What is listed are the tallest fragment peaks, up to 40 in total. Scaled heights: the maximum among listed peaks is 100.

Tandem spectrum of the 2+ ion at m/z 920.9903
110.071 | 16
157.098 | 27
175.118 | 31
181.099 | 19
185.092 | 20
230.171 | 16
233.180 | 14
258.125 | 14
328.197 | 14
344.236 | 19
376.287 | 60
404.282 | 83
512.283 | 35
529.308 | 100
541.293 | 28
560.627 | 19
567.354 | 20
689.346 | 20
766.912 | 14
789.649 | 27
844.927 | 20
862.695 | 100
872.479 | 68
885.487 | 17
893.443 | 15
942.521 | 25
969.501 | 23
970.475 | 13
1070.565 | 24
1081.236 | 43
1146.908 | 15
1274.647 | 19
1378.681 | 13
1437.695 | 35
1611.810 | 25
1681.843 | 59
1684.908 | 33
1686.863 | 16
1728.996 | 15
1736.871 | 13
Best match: [TMTpro]-VYWTDITEPSIGR
Est. probability: 80%
Neutral mass: 1839.966 Da
Ion assignments:
157.098 → internal-PS-CO
175.118 → y1
185.092 → internal-PS
328.197 → y3-NH3
376.287 → a1
404.282 → b1
512.283 → y5-NH3
529.308 → y5
567.354 → b2
872.479 → y8
969.501 → b5
970.475 → y9-NH3
1274.647 → y11
1437.695 → y12

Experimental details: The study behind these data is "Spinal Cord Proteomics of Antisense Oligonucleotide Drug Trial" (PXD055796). Sample: Homo sapiens. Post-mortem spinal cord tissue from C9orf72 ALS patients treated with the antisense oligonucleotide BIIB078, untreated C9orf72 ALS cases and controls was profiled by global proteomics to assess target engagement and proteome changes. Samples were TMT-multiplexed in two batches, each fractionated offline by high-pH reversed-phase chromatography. Experimental condition: run type: fraction series; material: spinal cord tissue; extract: high-pH reversed-phase peptide fraction; fraction: 86. Cleaved with trypsin. Run on Orbitrap Astral, fragmented with HCD.